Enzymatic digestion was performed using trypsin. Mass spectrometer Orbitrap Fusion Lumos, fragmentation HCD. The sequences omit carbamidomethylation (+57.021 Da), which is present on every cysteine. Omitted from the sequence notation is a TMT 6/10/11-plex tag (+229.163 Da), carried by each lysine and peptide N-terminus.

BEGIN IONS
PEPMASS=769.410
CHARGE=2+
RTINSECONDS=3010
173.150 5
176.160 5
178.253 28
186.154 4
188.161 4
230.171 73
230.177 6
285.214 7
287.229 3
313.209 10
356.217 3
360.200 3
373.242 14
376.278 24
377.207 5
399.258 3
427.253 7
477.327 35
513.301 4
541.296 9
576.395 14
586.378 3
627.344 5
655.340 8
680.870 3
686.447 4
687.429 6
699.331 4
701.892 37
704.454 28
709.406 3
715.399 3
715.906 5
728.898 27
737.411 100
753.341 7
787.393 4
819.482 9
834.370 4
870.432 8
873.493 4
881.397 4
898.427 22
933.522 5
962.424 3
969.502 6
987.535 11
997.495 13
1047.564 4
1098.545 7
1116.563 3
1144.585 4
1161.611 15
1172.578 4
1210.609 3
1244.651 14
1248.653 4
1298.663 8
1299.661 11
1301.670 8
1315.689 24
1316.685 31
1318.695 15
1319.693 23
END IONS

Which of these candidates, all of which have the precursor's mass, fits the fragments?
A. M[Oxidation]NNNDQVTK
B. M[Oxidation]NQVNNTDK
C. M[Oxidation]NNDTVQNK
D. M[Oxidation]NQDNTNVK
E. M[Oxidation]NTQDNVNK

Candidate A. b and y ions that find a matching peak: 11 for A, 4 for B, 5 for C, 4 for D and 4 for E.

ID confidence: 0.99
Matched peaks: 376.278 y1, 477.327 y2, 576.395 y3, 704.454 y4, 819.482 y5, 933.522 y6, 1047.564 y7, 1161.611 y8, 377.207 b1, 834.370 b5, 962.424 b6, 686.447 y4-H2O, 687.429 y4-NH3, 1144.585 y8-NH3, 427.253 b2-CH4SO, 541.296 b3-CH4SO, 655.340 b4-CH4SO, 898.427 b6-CH4SO, 997.495 b7-CH4SO, 1098.545 b8-CH4SO, 737.411 parent-CH4SO^2+, 230.171 tag ion